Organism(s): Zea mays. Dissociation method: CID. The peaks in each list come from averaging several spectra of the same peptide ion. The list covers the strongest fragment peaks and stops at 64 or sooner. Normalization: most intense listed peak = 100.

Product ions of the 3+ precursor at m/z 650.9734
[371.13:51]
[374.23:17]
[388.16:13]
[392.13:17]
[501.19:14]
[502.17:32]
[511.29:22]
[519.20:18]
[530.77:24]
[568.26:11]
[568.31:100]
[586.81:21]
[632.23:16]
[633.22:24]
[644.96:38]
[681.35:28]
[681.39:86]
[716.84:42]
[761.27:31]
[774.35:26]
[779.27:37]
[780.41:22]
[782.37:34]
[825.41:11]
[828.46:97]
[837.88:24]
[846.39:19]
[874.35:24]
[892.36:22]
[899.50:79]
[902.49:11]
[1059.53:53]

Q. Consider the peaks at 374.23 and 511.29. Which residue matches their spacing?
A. With a residue mass of 137.06, histidine (H) matches the gap of 137.06.

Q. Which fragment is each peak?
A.
374.23  y4
511.29  y5
568.31  y6
681.39  y7
828.46  y8
899.50  y9
1059.53  y10
586.81  y11²⁺
716.84  y13²⁺
782.37  y14²⁺
846.39  y15²⁺
388.16  b3
519.20  b4
779.27  b6
892.36  b7
837.88  y15-NH3²⁺
371.13  b3-NH3
501.19  b4-H2O
502.17  b4-NH3
632.23  b5-H2O
761.27  b6-H2O
874.35  b7-H2O
644.96  prec-H2O³⁺
392.13  int. MME

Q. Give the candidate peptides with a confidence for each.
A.
1) QMQMMELC[+57.0215]AFLGHVGAK	firm

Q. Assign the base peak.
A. m/z 568.31 is labelled y6, which refers to the last 6 residues (GHVGAK), charge 1+.

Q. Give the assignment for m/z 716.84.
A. Peak m/z 716.84 -> y13²⁺: the last 13 residues (MELCAFLGHVGAK), charge 2+.

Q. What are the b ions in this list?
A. b3, b4, b6 and b7.